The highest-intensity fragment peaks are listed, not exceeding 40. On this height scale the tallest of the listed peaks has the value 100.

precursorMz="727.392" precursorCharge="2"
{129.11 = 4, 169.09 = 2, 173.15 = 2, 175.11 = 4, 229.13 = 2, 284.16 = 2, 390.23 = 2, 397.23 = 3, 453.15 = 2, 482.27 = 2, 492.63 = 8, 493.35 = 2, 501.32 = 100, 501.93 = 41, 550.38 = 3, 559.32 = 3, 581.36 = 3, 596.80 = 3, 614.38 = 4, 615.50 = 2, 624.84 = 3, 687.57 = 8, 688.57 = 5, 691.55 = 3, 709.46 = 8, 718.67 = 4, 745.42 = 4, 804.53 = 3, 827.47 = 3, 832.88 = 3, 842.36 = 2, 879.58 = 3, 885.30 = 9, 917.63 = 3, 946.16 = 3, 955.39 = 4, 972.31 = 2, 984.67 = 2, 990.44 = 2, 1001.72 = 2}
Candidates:
  [Gln->pyro-Glu]-QILDPAASVTGSRR (90%)
Modifications: cyclisation to pyroglutamate on the N-terminus; Molecular formula: C61H104N20O21; Matched intensity: 47%; Backbone bonds with an ion: 3 of 13; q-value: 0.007; Neutral mass: 1452.769 Da; Order not fixed by the main ion series: Q1-D4, A6-R13
Ion assignments: [(175.11, "y1"), (501.32, "y10 2+"), (453.15, "b4"), (550.38, "b5"), (559.32, "y5-NH3"), (745.42, "y7-NH3"), (984.67, "y10-NH3"), (492.63, "y10-H2O 2+")]

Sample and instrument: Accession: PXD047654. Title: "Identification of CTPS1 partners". Source organism: Homo sapiens. Sample conditions: strain: HEK293T; material: cells; extract: GFP-Trap immunoprecipitate, on-bead tryptic digest. The protein sample was treated with trypsin for digestion. Instrument = Orbitrap Fusion; fragmentation = HCD. Expect fragment mass errors of up to 0.5 m/z.